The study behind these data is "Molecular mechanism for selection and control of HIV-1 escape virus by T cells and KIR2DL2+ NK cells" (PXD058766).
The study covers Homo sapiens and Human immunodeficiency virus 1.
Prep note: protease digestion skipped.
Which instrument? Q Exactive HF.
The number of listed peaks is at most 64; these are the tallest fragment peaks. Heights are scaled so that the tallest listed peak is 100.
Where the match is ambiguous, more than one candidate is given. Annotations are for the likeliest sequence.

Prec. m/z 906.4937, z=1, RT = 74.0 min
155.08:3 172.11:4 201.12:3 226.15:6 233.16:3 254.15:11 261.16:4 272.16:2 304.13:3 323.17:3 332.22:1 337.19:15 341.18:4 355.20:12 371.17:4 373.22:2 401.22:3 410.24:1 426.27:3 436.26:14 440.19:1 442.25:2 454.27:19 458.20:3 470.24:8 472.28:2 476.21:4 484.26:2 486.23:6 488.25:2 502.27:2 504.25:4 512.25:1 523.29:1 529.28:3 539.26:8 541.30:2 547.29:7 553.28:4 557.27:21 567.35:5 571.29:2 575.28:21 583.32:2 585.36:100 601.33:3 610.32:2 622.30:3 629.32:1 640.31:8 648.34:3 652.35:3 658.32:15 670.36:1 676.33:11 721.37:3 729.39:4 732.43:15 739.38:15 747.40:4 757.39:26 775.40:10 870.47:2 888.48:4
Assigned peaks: 332.22 (y(3)+), 585.36 (y(6)+), 732.43 (y(7)+), 476.21 (b(5)+), 575.28 (b(6)+), 676.33 (b(7)+), 775.40 (b(8)+), 567.35 (y(6)-H2O+), 458.20 (b(5)-H2O+), 557.27 (b(6)-H2O+), 658.32 (b(7)-H2O+), 757.39 (b(8)-H2O+), 547.29 (a(6)+), 648.34 (a(7)+), 747.40 (a(8)+), 888.48 (precursor-H2O+), 155.08 (internal PG), 201.12 (internal VT), 254.15 (internal PGV), 355.20 (internal PGVT), 401.22 (internal FPGV), 454.27 (internal PGVTV)
Best candidate: SSFPGVTVI
Confidence: near certain
Chemical formula: C42H67N9O13
Precursor error: +0.7 ppm
Protein match: tRNA wybutosine-synthesizing protein 4 (LCMT2, O60294)
Residues: 609-617
Measured neutral mass: 905.486 Da
Stretches of unproven order: P4-G5